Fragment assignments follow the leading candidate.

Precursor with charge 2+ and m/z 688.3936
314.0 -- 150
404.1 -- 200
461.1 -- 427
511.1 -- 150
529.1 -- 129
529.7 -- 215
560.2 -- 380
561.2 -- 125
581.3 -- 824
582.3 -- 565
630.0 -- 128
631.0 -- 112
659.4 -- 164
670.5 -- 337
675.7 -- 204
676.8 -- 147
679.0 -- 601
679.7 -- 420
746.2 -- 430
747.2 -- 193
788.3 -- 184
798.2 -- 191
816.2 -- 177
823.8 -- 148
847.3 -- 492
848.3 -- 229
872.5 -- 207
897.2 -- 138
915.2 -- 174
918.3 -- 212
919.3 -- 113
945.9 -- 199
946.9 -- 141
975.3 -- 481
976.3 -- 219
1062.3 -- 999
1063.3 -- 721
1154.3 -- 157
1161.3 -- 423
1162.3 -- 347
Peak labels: 314.0 b3 | 404.1 y4 | 461.1 y5 | 511.1 b6-H2O | 529.1 b6 | 560.2 y6 | 561.2 y6 M+1 | 581.3 y13^2 | 630.0 b7 | 659.4 y7 | 679.0 parent-H2O^2 | 746.2 y8 | 747.2 y8 M+1 | 798.2 b9-H2O | 816.2 b9 | 847.3 y9 | 848.3 y9 M+1 | 897.2 b10-H2O | 915.2 b10 | 918.3 y10 | 919.3 y10 M+1 | 975.3 y11 | 976.3 y11 M+1 | 1062.3 y12 | 1063.3 y12 M+1 | 1154.3 b13-H2O | 1161.3 y13 | 1162.3 y13 M+1
Proposed sequence: TLVSGATSVVGSIGK, 99%
Mods: none; Calculated monoisotopic mass: 1374.7718 Da; Mass error: +0.6 ppm; Matched intensity: 76%; Bond coverage: 10 of 14; Measured neutral mass: 1374.773 Da; Residues the ladder does not order: T1-L2, S12-K15

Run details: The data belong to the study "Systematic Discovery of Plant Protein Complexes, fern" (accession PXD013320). The sample under study is from Ceratopteris richardii. Sample details: run type: fraction series; material: frond extract; extract: native extract, size exclusion chromatography. Protease used: trypsin. The mass spectrometer was Orbitrap Fusion. Low-resolution MS/MS; allow 0.5 m/z on fragment masses.